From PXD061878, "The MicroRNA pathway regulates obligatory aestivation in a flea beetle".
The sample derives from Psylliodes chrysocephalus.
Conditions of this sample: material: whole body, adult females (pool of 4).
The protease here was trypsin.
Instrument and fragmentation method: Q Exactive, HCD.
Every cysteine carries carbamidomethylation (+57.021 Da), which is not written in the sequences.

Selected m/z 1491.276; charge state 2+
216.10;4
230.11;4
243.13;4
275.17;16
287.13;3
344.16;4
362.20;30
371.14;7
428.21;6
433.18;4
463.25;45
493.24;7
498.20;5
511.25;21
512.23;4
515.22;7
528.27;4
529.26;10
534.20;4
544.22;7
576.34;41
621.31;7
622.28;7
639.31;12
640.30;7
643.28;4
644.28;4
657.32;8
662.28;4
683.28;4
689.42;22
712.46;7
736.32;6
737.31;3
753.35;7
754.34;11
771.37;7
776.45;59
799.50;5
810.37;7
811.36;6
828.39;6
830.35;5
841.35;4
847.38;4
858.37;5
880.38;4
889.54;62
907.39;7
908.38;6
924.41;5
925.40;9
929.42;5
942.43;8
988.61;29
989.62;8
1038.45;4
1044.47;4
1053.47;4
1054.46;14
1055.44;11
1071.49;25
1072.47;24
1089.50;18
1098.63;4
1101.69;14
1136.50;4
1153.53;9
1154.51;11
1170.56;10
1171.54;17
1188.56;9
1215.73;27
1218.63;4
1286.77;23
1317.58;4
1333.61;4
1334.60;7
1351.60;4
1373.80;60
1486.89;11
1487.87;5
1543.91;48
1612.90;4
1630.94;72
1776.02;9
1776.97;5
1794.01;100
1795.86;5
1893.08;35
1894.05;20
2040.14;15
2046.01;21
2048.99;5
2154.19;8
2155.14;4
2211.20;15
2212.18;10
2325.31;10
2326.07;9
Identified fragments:
- y3 +GAK, 275.17
- y4 +S, 362.20
- y5 +T, 463.25
- y6 +L, 576.34
- y7 +L, 689.42
- y8 +S, 776.45
- y9 +L, 889.54
- y10 +V, 988.61
- y11 +L, 1101.69
- y12 +N, 1215.73
- y13 +A, 1286.77
- y14 +S, 1373.80
- y15 +L, 1486.89
- y16 +G, 1543.91
- y17 +S, 1630.94
- y18 +Y, 1794.01
- y19 +V, 1893.08
- y20 +F, 2040.14
- y21 +N, 2154.19
- y22 +G, 2211.20
- b2 +EL, 243.13
- b4 +AN, 428.21
- b5 +T, 529.26
- b6 +Q, 657.32
- b7 +N, 771.37
- b8 +G, 828.39
- b9 +N, 942.43
- b10 +F, 1089.50
- b11 +V, 1188.56
- y18-17, 1776.97
- y24-17^2+, 1218.63
- b5-18, 511.25
- b5-17, 512.23
- b6-18, 639.31
- b6-17, 640.30
- b7-18, 753.35
- b7-17, 754.34
- b8-18, 810.37
- b8-17, 811.36
- b9-18, 924.41
- b9-17, 925.40
- b10-18, 1071.49
- b10-17, 1072.47
- b11-18, 1170.56
- b11-17, 1171.54
- b12-18, 1333.61
- b12-17, 1334.60
- int(NT), 216.10
- int(TQ), 230.11
- int(ANT), 287.13
- int(NTQ), 344.16
- int(NGNF), 433.18
Best candidate: ELANTQNGNFVYSGLSANLVLSLLTSGAK (prob. 90%)
Species: Psylliodes chrysocephalus